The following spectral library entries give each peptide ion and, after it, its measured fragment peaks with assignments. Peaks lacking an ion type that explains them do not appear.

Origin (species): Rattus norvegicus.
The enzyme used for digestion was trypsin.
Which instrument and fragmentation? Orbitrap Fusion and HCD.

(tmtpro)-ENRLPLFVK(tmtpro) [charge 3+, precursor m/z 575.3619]
> m/z: 120.0809 I: 24 assignment: imm. F
> m/z: 305.2141 I: 27 assignment: intact tag
> m/z: 352.7037 I: 51 assignment: b3^2
> m/z: 358.2118 I: 18 assignment: internal PLF
> m/z: 400.7322 I: 11 assignment: b4-NH3^2
> m/z: 406.2619 I: 9 assignment: a1
> m/z: 434.2568 I: 48 assignment: b1
> m/z: 449.2582 I: 10 assignment: b5-NH3^2
> m/z: 451.3195 I: 100 assignment: y1
> m/z: 548.2991 I: 12 assignment: b2
> m/z: 550.3879 I: 42 assignment: y2
> m/z: 587.8489 I: 20 assignment: b7^2
> m/z: 637.3804 I: 10 assignment: b8^2
> m/z: 645.9140 I: 19 assignment: y8^2
> m/z: 687.3742 I: 51 assignment: b3-NH3
> m/z: 697.4562 I: 35 assignment: y3
> m/z: 704.4012 I: 14 assignment: b3
> m/z: 800.4584 I: 45 assignment: b4-NH3
> m/z: 907.5931 I: 27 assignment: y5
> m/z: 1010.5917 I: 8 assignment: b6-NH3
> m/z: 1146.6940 I: 12 assignment: a7
> m/z: 1174.6893 I: 11 assignment: b7
P(correct): 0.99

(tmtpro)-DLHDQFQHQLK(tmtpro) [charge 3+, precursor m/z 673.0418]
> m/z: 120.0810 I: 11 assignment: imm. F
> m/z: 244.0928 I: 11 assignment: internal DQ
> m/z: 251.1501 I: 10 assignment: internal LH
> m/z: 253.0928 I: 9 assignment: internal HD
> m/z: 266.1245 I: 27 assignment: internal QH
> m/z: 305.2141 I: 29 assignment: intact tag
> m/z: 335.6955 I: 15 assignment: b3^2
> m/z: 366.1770 I: 9 assignment: internal LHD
> m/z: 393.2089 I: 51 assignment: b4^2
> m/z: 420.2411 I: 83 assignment: b1
> m/z: 451.3197 I: 100 assignment: y1
> m/z: 457.2382 I: 51 assignment: b5^2
> m/z: 530.7719 I: 10 assignment: b6^2
> m/z: 533.3254 I: 46 assignment: b2
> m/z: 541.2510 I: 6 assignment: internal QFQH
> m/z: 564.4036 I: 73 assignment: y2
> m/z: 594.8008 I: 11 assignment: b7^2
> m/z: 642.3884 I: 10 assignment: a3
> m/z: 670.3838 I: 19 assignment: b3
> m/z: 675.4341 I: 21 assignment: y3-NH3
> m/z: 692.4623 I: 25 assignment: y3
> m/z: 727.3583 I: 7 assignment: b9^2
> m/z: 785.4111 I: 44 assignment: b4
> m/z: 829.5214 I: 17 assignment: y4
> m/z: 913.4684 I: 17 assignment: b5
> m/z: 1032.5448 I: 5 assignment: a6
> m/z: 1060.5337 I: 11 assignment: b6
> m/z: 1188.5917 I: 13 assignment: b7
P(correct): 0.99

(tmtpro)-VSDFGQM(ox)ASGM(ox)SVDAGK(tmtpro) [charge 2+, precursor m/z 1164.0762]
> m/z: 305.2137 I: 36 assignment: intact tag
> m/z: 376.2874 I: 58 assignment: a1
> m/z: 404.2823 I: 84 assignment: b1
> m/z: 451.3197 I: 49 assignment: y1
> m/z: 491.3134 I: 16 assignment: b2
> m/z: 508.3408 I: 55 assignment: y2
> m/z: 579.3781 I: 100 assignment: y3
> m/z: 588.3293 I: 6 assignment: b3-H2O
> m/z: 606.3415 I: 90 assignment: b3
> m/z: 694.4045 I: 36 assignment: y4
> m/z: 725.4139 I: 22 assignment: a4
> m/z: 753.4085 I: 23 assignment: b4
> m/z: 793.4728 I: 18 assignment: y5
> m/z: 810.4279 I: 24 assignment: b5
> m/z: 880.5079 I: 15 assignment: y6
> m/z: 910.4935 I: 9 assignment: a6
> m/z: 938.4906 I: 35 assignment: b6
> m/z: 1020.5613 I: 15 assignment: y8-CH4SO
> m/z: 1021.5223 I: 9 assignment: b7-CH4SO
> m/z: 1085.5203 I: 9 assignment: b7
> m/z: 1107.5951 I: 13 assignment: y9-CH4SO
> m/z: 1178.6262 I: 10 assignment: y10-CH4SO
P(correct): 0.99